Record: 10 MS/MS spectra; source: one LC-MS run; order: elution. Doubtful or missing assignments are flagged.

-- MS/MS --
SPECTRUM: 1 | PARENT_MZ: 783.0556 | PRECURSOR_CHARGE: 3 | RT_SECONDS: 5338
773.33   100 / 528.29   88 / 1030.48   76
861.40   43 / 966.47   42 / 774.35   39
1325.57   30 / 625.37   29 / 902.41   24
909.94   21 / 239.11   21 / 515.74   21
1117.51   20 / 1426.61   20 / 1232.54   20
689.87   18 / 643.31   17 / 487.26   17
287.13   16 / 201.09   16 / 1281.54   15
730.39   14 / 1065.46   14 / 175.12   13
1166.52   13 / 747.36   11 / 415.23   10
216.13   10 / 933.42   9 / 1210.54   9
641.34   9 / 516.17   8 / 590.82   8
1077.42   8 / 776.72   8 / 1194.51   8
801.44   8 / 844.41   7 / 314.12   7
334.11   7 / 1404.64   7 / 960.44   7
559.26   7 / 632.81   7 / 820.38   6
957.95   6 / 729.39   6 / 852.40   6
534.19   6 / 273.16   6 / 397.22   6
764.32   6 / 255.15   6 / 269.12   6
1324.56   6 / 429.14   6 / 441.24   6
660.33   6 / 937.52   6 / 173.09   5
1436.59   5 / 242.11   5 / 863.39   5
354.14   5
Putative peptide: AAGSKPIPTNKDTYQMDPANAR via the M+1 peak (firm, 99%)
Chemical formula: C99H160N30O34S
Measured neutral mass: 2346.145 Da (M+1 peak)
Peak assignments:
ion	m/z
y1	175.12
internal SK	216.13
internal GSK-18	255.15
b4-18	269.12
internal GSK	273.16
b4	287.13
b5-18	397.22
b5	415.23
internal PTNK	441.24
y5	528.29
b12^2	590.82
b7	625.37
b13^2	641.34
y6	643.31
y7	774.35
parent-18^3	776.72
y15^2	861.40
y8	902.41
b17^2	909.94
y17-17^2	957.95
y17^2	966.47
y10	1166.52
y11	1281.54

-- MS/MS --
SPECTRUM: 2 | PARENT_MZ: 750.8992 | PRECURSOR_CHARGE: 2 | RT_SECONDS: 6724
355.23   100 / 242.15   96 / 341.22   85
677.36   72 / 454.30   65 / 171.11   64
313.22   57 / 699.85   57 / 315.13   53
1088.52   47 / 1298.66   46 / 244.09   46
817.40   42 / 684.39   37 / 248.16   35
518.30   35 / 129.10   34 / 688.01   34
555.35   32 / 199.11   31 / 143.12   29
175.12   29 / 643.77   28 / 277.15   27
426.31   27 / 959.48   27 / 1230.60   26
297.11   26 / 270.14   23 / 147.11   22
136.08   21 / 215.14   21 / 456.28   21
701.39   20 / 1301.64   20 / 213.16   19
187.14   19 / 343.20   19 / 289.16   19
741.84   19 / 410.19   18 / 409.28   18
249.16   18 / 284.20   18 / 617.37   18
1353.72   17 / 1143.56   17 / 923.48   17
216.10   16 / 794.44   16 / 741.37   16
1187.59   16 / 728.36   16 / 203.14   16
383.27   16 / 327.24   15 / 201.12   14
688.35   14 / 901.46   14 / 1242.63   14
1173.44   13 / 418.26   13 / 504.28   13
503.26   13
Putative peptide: DKVIVEPTSGNTGIA (fair, 80%); alternatively other (speculative, 20%)
Measured neutral mass: 1499.784 Da
Peak assignments:
ion	m/z
y2	203.14
y3-18	242.15
b3	343.20
b4	456.28
b5	555.35
b6	684.39
y9	817.40
b13	1298.66

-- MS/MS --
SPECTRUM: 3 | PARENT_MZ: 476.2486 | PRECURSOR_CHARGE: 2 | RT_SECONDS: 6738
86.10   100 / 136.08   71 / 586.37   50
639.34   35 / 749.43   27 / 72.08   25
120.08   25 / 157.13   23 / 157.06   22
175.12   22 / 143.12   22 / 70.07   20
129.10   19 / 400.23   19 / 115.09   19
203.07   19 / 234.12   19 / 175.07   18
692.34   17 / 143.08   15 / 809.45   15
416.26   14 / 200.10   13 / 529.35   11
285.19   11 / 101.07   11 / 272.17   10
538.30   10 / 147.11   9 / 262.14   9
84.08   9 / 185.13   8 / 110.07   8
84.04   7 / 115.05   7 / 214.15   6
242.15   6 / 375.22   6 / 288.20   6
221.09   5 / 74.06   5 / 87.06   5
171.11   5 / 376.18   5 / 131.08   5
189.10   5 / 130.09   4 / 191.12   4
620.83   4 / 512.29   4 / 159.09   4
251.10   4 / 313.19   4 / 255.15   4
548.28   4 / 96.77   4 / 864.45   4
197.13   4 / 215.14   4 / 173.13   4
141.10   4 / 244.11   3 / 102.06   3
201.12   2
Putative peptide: SDYGLQLR (firm, 99%)
Chemical formula: C41H66N12O14
Measured neutral mass: 950.483 Da
Peak assignments:
ion	m/z
Imm-Q-17	84.04
Imm-L/I	86.10
Imm-Q	101.07
Imm-Y	136.08
internal GL-28	143.12
internal GL	171.11
a2	175.07
y1	175.12
b2	203.07
internal LQ-28	214.15
internal YG	221.09
internal LQ	242.15
y2	288.20
y6^2	375.22
y3	416.26
y4	529.35
y5	586.37
y6	749.43
y7	864.45

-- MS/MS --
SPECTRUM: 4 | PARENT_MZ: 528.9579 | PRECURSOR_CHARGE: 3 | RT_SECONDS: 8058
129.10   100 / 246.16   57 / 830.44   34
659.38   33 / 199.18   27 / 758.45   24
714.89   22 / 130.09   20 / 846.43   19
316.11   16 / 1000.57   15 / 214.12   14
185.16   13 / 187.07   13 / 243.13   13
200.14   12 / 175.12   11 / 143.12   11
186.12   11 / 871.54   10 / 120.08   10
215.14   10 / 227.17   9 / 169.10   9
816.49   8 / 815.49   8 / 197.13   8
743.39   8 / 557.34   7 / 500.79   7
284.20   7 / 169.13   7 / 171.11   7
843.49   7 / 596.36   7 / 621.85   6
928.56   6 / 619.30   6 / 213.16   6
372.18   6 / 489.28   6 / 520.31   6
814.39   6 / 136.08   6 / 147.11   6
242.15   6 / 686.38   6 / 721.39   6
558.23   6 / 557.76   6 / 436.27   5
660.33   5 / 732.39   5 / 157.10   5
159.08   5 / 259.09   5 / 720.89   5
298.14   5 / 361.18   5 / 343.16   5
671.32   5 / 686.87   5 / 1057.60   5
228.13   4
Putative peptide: (cam)-VGEEIEIVGIKDAR (good, 85%); alternatively other (speculative, 15%)
Chemical formula: C68H117N19O24
Measured neutral mass: 1583.852 Da
Peak assignments:
ion	m/z
a1	129.10
internal GI-28	143.12
b1	157.10
internal GE-28	159.08
internal GI	171.11
y1	175.12
internal IV-28	185.16
a2	186.12
internal GE	187.07
internal IV	213.16
b2	214.12
internal EI-28	215.14
internal EI	243.13
y2	246.16
internal EE	259.09
internal GEE	316.11
b3	343.16
y3	361.18
internal EEI	372.18
y8^2	436.27
y4	489.28
y9^2	500.79
y10^2	557.34
y11^2	621.85
y6	659.38
y12^2	686.38
y13^2	714.89
y7	758.45
y8	871.54
y9	1000.57

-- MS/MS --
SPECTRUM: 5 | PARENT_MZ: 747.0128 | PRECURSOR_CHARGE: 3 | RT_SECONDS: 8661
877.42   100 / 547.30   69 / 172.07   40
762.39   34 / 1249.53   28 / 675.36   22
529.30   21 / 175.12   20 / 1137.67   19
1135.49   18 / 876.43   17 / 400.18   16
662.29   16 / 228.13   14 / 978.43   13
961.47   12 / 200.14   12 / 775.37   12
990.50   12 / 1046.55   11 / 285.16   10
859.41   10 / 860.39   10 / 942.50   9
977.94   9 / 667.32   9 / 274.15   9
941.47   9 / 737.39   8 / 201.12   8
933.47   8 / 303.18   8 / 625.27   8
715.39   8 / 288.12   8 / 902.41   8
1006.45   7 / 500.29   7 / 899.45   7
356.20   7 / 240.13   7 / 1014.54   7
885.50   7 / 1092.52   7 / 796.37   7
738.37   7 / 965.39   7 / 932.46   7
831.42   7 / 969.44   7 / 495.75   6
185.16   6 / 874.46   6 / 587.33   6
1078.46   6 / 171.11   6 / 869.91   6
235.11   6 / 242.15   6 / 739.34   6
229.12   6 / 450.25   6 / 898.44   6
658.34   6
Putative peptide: GGLDFTK(cm)DDENINSQPFQR (speculative, 30%); alternatively other (fair, 70%)
Measured neutral mass: 2238.017 Da
Peak assignments:
ion	m/z
y1	175.12
a3	200.14
b3	228.13
y4^2	274.15
y2	303.18
y3	450.25
y4	547.30
y5	675.36
y6	762.39
y7-17	859.41
y7	876.43
y16^2	1006.45

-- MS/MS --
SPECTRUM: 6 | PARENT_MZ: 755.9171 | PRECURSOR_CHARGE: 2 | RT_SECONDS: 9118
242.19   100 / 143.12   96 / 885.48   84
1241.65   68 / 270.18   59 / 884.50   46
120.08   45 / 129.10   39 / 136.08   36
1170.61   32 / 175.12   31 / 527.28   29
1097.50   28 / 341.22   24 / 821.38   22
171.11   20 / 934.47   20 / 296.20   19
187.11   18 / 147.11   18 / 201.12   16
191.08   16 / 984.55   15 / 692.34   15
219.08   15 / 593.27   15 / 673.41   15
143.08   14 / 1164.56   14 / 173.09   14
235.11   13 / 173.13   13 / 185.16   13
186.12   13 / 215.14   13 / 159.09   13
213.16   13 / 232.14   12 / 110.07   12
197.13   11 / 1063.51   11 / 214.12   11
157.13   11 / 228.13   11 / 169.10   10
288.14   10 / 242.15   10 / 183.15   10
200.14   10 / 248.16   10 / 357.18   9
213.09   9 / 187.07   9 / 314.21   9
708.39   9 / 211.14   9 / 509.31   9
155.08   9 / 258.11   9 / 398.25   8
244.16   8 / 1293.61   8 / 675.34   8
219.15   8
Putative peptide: (cam)-IVAGEVPDSLQGLR (good, 85%); alternatively other (speculative, 15%)
Chemical formula: C65H111N19O22
Measured neutral mass: 1509.820 Da
Peak assignments:
ion	m/z
a1	143.12
b1	171.11
internal SL-28	173.13
y1	175.12
internal GE	187.07
internal VP	197.13
internal SL	201.12
internal PD	213.09
internal VAG	228.13
internal LQ	242.15
a2	242.19
internal AGE	258.11
b2	270.18
b3	341.22
internal VAGE	357.18
b4	398.25
b5	527.28
y6	673.41
y8	885.48
y9	984.55
y11	1170.61
y12	1241.65

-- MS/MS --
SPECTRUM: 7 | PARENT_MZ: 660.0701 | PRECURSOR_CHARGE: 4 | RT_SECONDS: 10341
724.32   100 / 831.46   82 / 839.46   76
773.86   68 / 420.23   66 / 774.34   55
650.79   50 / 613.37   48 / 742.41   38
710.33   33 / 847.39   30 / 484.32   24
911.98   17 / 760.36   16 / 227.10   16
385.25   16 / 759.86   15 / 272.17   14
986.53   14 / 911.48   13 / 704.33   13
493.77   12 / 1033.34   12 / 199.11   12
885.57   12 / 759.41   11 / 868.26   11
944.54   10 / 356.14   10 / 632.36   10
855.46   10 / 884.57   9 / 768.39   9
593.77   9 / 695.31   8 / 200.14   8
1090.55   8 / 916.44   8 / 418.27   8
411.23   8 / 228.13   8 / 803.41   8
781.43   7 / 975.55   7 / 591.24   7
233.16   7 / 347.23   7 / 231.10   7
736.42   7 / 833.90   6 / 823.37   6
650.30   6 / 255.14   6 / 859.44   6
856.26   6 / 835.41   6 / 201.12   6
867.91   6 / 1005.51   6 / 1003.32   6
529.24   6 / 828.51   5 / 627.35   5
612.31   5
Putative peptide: M(ox)KDEAIVC(cam)NIGHFDNEIDVASLK via the M+3 peak (tentative, 60%); alternatively other (tentative, 40%)
Measured neutral mass: 2636.251 Da (M+3 peak)
Peak assignments:
ion	m/z
y4-17^2	201.12
y3	347.23
y4	418.27
b5	591.24
y6	632.36
b6	704.33
y16^2	916.44

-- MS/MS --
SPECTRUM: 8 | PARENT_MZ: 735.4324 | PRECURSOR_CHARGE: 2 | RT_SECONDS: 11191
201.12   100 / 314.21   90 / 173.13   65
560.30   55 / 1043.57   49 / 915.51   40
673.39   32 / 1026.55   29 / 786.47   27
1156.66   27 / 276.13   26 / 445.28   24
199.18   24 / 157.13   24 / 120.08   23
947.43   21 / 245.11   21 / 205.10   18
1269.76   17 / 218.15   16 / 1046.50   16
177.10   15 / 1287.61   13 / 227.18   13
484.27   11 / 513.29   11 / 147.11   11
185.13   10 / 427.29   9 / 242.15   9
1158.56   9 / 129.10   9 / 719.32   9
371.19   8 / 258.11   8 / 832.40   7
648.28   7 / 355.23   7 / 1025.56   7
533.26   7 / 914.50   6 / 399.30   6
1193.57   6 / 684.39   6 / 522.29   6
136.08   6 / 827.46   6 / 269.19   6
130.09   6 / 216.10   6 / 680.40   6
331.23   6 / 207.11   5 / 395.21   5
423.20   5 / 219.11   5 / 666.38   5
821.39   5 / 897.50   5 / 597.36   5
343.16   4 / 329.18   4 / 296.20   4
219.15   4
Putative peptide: TVLIQELIN(deam)NIAK (good, 95%)
Chemical formula: C66H116N16O21
Measured neutral mass: 1468.850 Da
Peak assignments:
ion	m/z
y1-18	129.10
y1-17	130.09
y1	147.11
internal IA-28	157.13
a2	173.13
internal IA	185.13
internal LI-28	199.18
b2	201.12
y2	218.15
internal LI	227.18
internal IQ	242.15
internal QE	258.11
b3-18	296.20
b3	314.21
y3	331.23
internal IN(deam)N	343.16
internal LIQ	355.23
internal IQE	371.19
a4	399.30
b4	427.29
y4	445.28
internal LIQE	484.27
y9-18^2	513.29
y9^2	522.29
y5	560.30
b6-18	666.38
y6	673.39
b6	684.39
y7	786.47
y8-18	897.50
y8	915.51
y9-18	1025.56
y9-17	1026.55
y9	1043.57
y10	1156.66

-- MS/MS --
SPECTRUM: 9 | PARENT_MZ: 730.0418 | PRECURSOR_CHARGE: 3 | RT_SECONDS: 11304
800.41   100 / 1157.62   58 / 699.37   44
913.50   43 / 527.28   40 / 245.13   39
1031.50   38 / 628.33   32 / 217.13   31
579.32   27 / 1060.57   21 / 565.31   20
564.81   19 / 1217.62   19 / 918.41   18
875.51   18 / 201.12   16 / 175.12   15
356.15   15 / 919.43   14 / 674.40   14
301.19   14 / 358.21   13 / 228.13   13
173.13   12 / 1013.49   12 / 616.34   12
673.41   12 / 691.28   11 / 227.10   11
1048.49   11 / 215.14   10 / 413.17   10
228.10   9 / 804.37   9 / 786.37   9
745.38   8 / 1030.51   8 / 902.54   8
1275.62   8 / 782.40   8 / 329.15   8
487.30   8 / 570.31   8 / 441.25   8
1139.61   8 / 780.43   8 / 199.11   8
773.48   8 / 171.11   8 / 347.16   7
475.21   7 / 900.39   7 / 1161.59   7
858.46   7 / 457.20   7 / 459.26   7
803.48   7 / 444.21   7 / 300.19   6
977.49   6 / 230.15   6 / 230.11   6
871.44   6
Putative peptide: SSATQSEINLPFITATPEGPK (firm, 99%)
Chemical formula: C96H154N24O34
Measured neutral mass: 2187.104 Da
Peak assignments:
ion	m/z
internal TP-28	171.11
internal TP	199.11
internal IT	215.14
internal PF-28	217.13
internal PE	227.10
b3-18	228.10
internal IN	228.13
internal TQ	230.11
internal PF	245.13
y3	301.19
b4-18	329.15
b4	347.16
internal LPF	358.21
internal SEIN	444.21
b5-18	457.20
internal PFIT	459.26
b5	475.21
y5	527.28
y11-18^2	570.31
y11^2	579.32
y6	628.33
y7	699.37
y8-18	782.40
b8-18	786.37
y8	800.41
b8	804.37
y9	913.50
b9	918.41
b10-18	1013.49
b10	1031.50
y10	1060.57
y11-18	1139.61
y11	1157.62
b12	1275.62

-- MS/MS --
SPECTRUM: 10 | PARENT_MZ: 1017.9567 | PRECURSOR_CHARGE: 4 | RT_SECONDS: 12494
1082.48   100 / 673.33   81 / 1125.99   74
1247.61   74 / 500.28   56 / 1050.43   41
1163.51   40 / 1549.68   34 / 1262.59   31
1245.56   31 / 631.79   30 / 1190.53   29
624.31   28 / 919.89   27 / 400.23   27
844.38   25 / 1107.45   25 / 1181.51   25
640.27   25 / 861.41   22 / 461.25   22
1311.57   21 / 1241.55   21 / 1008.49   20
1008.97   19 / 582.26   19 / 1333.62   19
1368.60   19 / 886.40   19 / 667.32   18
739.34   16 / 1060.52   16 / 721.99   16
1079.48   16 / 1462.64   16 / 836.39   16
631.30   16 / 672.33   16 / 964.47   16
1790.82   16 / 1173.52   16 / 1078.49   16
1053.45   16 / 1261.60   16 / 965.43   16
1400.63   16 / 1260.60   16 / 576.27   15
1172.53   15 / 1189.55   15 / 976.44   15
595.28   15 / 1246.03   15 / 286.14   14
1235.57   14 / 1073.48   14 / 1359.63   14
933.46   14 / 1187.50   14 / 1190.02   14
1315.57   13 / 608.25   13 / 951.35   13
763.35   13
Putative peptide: AGGFDANSC(cam)AVLVALDQQSPDIAQGVDEADDHEGDPLDR via the M+1 peak (fair, 65%); alternatively AGGFDANSC(cam)AVLVALDQ(deam)QSPDIAQGVDEADDHEGDPLDR (speculative, 20%); alternatively other (speculative, 15%)
Measured neutral mass: 4067.798 Da (M+1 peak)
Peak assignments, assuming the first:
ion	m/z
y4	500.28
y6	672.33
y20^3	721.99
y17^2	919.89
y18^2	976.44
b11	1050.43
y20^2	1082.48
y21^2	1125.99
b12	1163.51
y22-17^2	1181.51
y22^2	1190.02
b13-17	1245.56
b13	1262.59
y24^2	1311.57
b14	1333.62

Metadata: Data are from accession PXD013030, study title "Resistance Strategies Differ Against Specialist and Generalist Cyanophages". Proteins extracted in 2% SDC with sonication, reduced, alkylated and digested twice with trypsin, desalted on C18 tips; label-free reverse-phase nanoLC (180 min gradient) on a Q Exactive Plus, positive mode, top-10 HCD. The sample was digested using trypsin. Fragmentation mode: HCD.